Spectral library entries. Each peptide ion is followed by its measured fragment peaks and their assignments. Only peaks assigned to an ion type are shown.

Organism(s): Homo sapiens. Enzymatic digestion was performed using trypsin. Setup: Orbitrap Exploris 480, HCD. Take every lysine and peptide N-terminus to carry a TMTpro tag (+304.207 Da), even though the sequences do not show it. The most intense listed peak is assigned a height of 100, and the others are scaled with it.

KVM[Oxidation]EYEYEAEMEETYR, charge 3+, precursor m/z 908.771
136.076 73 imm Y, 158.093 22 y1-NH3
175.119 92 y1, 305.215 100 intact tag
321.156 18 y2-NH3, 338.184 20 y2
369.262 23 b1²⁺, 439.231 29 y3
568.273 23 y4, 828.355 19 y6
887.443 17 prec-CH4SO³⁺, 1028.438 32 y8
1157.481 22 y9, 1320.538 41 y10
1449.587 20 y11, 1824.725 26 y14-CH4SO
Certainty: 0.99

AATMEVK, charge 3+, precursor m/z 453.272
305.214 51 intact tag, 348.257 26 a1
376.252 26 b1, 447.289 38 b2
451.320 100 y1, 530.326 30 b3-H2O
548.336 52 b3, 550.388 23 y2
679.376 16 b4, 808.419 10 b5
Certainty: 0.99

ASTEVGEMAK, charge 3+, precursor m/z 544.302
187.072 22 int. GE, 305.215 40 intact tag
376.252 19 b1, 451.320 72 y1
463.284 12 b2, 522.357 68 y2
546.321 19 b3-H2O, 564.335 18 b3
653.398 20 y3, 665.379 17 a4
675.363 9 b4-H2O, 693.374 100 b4
792.442 14 b5, 849.463 20 b6
978.506 12 b7
Certainty: 0.99